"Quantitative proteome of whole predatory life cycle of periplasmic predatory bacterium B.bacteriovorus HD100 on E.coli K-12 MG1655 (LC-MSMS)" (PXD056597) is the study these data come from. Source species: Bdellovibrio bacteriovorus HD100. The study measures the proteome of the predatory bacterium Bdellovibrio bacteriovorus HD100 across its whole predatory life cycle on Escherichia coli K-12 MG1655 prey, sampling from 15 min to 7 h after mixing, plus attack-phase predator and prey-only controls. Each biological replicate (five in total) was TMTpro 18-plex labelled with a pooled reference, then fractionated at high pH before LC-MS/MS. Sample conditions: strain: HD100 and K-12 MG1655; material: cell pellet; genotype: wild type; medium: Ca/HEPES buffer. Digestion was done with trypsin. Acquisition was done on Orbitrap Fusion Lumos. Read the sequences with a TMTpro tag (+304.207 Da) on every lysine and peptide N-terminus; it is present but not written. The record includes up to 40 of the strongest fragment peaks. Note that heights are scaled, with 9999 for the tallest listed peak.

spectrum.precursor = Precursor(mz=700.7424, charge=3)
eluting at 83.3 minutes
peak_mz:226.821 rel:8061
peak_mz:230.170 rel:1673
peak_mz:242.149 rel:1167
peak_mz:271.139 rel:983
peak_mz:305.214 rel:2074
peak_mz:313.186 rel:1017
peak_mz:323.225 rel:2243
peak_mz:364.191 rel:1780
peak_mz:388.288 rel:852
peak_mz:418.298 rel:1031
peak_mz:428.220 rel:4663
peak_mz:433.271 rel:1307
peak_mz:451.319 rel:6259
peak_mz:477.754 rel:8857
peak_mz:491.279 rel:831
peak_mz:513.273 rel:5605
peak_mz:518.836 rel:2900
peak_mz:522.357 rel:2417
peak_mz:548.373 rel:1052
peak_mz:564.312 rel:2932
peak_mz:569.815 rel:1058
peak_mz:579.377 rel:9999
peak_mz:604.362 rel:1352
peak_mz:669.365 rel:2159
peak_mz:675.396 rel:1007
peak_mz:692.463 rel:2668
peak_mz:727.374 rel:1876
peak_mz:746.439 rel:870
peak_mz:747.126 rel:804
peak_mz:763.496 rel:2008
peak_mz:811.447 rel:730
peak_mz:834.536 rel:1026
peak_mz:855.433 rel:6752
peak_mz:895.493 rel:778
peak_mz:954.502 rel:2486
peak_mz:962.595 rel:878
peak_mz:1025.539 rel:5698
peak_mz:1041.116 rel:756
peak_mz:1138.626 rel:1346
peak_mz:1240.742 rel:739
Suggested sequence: QMYQVAIQAAIGAK
ID confidence: confident, 99%
Modified residues: only the fixed ones
Error: -0.2 ppm
Share of listed intensity explained: 52%
Bond coverage: 13 of 13
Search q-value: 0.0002
Source protein: Elongation factor 4 (lepA, P60930)
Taxon: Bdellovibrio bacteriovorus
Observed mass: 2099.205 Da
Fragment matches:
  242.149 int(IQ)
  271.139 int(QAA)
  305.214 tag ion
  313.186 int(AIQ)
  433.271 b1
  451.319 y1
  522.357 y2
  564.312 b2
  579.377 y3
  692.463 y4
  727.374 b3
  763.496 y5
  834.536 y6
  855.433 b4
  954.502 b5
  962.595 y7
  1025.539 b6
  1138.626 b7